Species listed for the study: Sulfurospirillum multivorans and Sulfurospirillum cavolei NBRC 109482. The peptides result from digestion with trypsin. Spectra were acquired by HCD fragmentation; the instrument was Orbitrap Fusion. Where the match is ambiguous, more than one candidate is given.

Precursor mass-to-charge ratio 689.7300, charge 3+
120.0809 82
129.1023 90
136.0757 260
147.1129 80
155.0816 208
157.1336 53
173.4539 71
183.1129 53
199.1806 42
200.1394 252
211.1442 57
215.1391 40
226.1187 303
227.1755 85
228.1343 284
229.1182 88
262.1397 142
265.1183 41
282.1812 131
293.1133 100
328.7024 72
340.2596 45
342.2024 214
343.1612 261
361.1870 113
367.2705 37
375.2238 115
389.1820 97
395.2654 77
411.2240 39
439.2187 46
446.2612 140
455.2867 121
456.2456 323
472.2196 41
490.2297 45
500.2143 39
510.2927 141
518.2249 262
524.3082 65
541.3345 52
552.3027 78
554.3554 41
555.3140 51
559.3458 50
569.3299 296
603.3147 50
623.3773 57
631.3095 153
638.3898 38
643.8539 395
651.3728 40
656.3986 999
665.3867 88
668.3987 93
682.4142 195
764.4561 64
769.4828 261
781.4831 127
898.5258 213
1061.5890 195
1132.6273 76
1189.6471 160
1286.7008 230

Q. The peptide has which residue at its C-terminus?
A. That is lysine (K).

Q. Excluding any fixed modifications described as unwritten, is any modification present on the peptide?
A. No, nothing to report.

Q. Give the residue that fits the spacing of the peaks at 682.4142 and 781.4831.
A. Between the peaks lies a gap of 99.0689, matching valine (V), for which the residue mass is 99.0684.

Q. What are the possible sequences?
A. NLDLILVPGAYEIPLALDK
ID confidence: secure, 99%

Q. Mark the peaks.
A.
129.10	y(1)-H2O
136.08	immonium Y
147.11	y(1)
155.08	internal PG
199.18	internal LI-CO
200.14	a(2)
211.14	internal IP
226.12	internal PGA
227.18	internal LI
228.13	b(2)
229.12	internal LD
262.14	y(2)
265.12	internal YE-CO
282.18	internal PLA
293.11	internal YE
328.70	y(6)^2
340.26	internal LIL
342.20	internal LDL
343.16	b(3)
375.22	y(3)
389.18	internal PGAY
395.27	internal IPLA
439.22	b(4)-NH3
446.26	y(4)
455.29	internal LDLI
456.25	b(4)
510.29	internal PLALD
518.22	internal PGAYE
541.33	y(5)-H2O
552.30	b(5)-NH3
559.35	y(5)
569.33	b(5)
631.31	internal PGAYEI
638.39	y(6)-H2O
643.85	y(12)^2
656.40	y(6)
665.39	b(6)-NH3
682.41	b(6)
764.46	b(7)-NH3
769.48	y(7)
781.48	b(7)
898.53	y(8)
1061.59	y(9)
1132.63	y(10)
1189.65	y(11)
1286.70	y(12)

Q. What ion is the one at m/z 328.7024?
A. m/z 328.7024: y(6)^2, the last 6 residues (PLALDK), charge 2+.